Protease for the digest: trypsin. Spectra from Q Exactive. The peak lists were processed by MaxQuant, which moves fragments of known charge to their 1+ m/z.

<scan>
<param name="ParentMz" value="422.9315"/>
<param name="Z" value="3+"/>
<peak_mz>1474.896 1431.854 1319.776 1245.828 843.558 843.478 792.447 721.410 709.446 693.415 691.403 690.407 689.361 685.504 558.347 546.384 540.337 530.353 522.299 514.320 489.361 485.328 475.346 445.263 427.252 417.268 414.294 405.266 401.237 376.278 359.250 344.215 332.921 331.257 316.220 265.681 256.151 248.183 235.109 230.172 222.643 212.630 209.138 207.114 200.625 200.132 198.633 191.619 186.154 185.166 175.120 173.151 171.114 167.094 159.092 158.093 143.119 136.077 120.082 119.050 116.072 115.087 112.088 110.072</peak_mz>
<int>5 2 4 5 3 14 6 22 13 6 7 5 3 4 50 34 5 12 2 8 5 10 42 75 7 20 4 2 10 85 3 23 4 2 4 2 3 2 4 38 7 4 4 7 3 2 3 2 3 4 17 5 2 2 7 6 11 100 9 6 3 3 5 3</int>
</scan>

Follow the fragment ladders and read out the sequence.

The neutral mass is 1265.773 Da for the 3+ precursor at m/z 422.9315.

y series, C-terminal end first, starting from the mass of water plus a proton (19.018):
y1 376.278: +357.260 = K(+229.16)
y2 475.346: +99.068 = V
y3 546.384: +71.038 = A
y4 709.446: +163.062 = Y
The gap from the last y ion to the whole peptide (MH+) is 557.33, which corresponds to a stretch that the mass alone does not identify

b ions in order from the N-terminus, measured from a proton (1.007):
b1 344.215: +343.208 = N with the terminal +229.16
b2 445.263: +101.048 = T
b3 558.347: +113.084 = L/I
b4 721.410: +163.063 = Y
b5 792.447: +71.037 = A
Remainder from the last b ion to MH+ minus water: 456.32 = tentatively K(+229.16) + V, order unknown

(tmt)-NTLYAVK(tmt), calculated mass 1265.775 Da, is the peptide that was matched. The ladders do not distinguish L from I.

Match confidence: firm
Assignments: 136.077 (immonium Y), 376.278 (y1), 445.263 (b2), 558.347 (b3), 475.346 (y2), 230.172 (intact tag), 546.384 (y3), 344.215 (b1), 721.410 (b4), 417.268 (a2), 709.446 (y4), 530.353 (a3), 143.119 (internal AV-28), 427.252 (b2-18), 207.114 (internal YA-28), 792.447 (b5), 693.415 (a4), 540.337 (b3-18), 235.109 (internal YA), 316.220 (a1), 359.250 (y1-17), 171.114 (internal AV)